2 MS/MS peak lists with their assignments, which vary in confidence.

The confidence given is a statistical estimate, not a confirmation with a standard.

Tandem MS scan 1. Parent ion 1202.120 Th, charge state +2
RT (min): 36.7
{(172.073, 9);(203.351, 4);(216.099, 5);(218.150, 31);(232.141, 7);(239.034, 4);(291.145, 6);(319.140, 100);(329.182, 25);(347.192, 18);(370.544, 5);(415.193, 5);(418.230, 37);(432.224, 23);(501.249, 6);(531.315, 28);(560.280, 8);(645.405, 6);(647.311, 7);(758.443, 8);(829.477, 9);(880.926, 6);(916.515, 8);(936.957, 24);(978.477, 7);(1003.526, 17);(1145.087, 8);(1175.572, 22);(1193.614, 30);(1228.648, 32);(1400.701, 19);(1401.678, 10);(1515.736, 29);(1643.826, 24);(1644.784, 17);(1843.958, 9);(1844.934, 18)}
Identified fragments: 172.073: b(2) | 216.099: internal QS | 218.150: y(2) | 291.145: a(3) | 319.140: b(3) | 329.182: y(3)-H2O | 347.192: y(3) | 415.193: b(4)-NH3 | 418.230: y(4) | 432.224: b(4) | 531.315: y(5) | 560.280: b(5) | 647.311: b(6) | 758.443: y(7) | 829.477: y(8) | 916.515: y(9) | 936.957: b(17)^2+ | 1003.526: b(9) | 1145.087: y(21)^2+ | 1175.572: b(10) | 1193.614: precursor-NH3^2+ | 1228.648: y(12) | 1400.701: y(13) | 1515.736: y(14) | 1643.826: y(15) | 1843.958: y(17)
Proposed peptide: NGFIQSLKDD[Carbamidomethyl]PSQSANLLAEAK, good, 90%
Modified residues: carbamidomethylation on D10 | Molecular formula: C103H167N29O37 | Calculated monoisotopic mass: 2402.2078 Da | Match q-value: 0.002 | Protein match: Immunoglobulin G-binding protein A (spa, P38507) | Neutral mass: 2402.225 Da

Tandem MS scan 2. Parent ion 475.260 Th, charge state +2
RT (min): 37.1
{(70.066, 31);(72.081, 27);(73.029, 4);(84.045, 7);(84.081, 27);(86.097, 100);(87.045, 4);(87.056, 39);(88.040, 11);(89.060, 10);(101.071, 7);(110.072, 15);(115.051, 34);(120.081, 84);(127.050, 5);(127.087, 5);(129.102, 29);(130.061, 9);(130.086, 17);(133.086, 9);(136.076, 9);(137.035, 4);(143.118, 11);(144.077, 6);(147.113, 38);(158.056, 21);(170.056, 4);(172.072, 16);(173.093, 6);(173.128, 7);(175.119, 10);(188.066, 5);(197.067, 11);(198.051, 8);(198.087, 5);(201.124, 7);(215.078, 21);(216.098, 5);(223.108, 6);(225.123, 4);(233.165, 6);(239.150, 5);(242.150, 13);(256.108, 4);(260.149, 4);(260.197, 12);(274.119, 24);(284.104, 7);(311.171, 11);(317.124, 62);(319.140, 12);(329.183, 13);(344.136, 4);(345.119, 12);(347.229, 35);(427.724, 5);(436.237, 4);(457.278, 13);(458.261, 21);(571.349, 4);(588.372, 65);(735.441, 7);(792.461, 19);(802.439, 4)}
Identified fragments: 84.045: immonium Q-NH3 | 84.081: immonium K-NH3 | 86.097: immonium L/I | 87.056: immonium N | 101.071: immonium Q | 120.081: immonium F | 129.102: y(1)-H2O | 130.061: a(1) | 130.086: y(1)-NH3 | 147.113: y(1) | 158.056: b(1) | 173.128: internal SL-CO | 197.067: b(2)-H2O | 198.051: b(2)-NH3 | 198.087: internal QS-H2O | 201.124: internal SL | 215.078: b(2) | 216.098: internal QS | 242.150: internal IQ | 260.197: y(2) | 311.171: internal IQS-H2O | 329.183: internal IQS | 344.136: b(3)-H2O | 345.119: b(3)-NH3 | 347.229: y(3) | 457.278: y(4)-H2O | 458.261: y(4)-NH3 | 571.349: y(5)-NH3 | 588.372: y(5) | 735.441: y(6) | 792.461: y(7)
Proposed peptide: [Carbamyl]-NGFIQSLK, fair, 75%
Neutral mass: 948.505 Da

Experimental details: Organism(s): Mus musculus. Sample conditions: strain: RAW264.7; material: macrophage cell line whole-cell lysate; time: 20 minutes; extract: anti-Gpr54 immunoprecipitation, on-bead tryptic digest. For digestion, trypsin was used. Instrument and fragmentation method: Q Exactive, HCD.